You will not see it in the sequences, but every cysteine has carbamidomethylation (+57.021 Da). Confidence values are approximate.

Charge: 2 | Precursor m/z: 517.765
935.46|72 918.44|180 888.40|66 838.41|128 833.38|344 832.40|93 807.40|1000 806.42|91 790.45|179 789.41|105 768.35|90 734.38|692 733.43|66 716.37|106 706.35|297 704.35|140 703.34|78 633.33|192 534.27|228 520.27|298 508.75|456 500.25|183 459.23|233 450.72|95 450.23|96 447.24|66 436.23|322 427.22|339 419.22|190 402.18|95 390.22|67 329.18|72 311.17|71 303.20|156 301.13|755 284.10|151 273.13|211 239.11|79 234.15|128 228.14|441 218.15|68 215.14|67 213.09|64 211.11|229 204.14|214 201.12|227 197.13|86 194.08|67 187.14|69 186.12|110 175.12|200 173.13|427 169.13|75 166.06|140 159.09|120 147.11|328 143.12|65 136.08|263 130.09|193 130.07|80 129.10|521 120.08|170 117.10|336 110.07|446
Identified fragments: {"y1": 147.11, "y2": 234.15, "y4": 419.22, "y5": 520.27, "y6": 706.35, "y7": 807.40, "y8": 935.46, "b2": 228.14, "b3": 329.18, "y1-H2O": 129.10, "y1-NH3": 130.09, "y8-NH3": 918.44, "y8-H2O^2": 459.23, "b2-NH3": 211.11, "b3-H2O": 311.17, "precursor-H2O^2": 508.75, "imm W": 159.09}
Sequences that fit:
1) VQTWTGQSK	99%
Modifications: none
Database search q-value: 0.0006

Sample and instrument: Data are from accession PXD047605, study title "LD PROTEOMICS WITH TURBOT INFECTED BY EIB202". Sample source (organism): Scophthalmus maximus. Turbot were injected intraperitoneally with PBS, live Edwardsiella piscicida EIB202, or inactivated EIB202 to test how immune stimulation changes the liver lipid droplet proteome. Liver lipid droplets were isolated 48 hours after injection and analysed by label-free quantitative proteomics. Experimental condition: material: liver lipid droplets; time: 48 hours post-injection; treatment: PBS injection (control). Enzyme used for proteolysis: trypsin. Instrument = Q Exactive HF; fragmentation = HCD.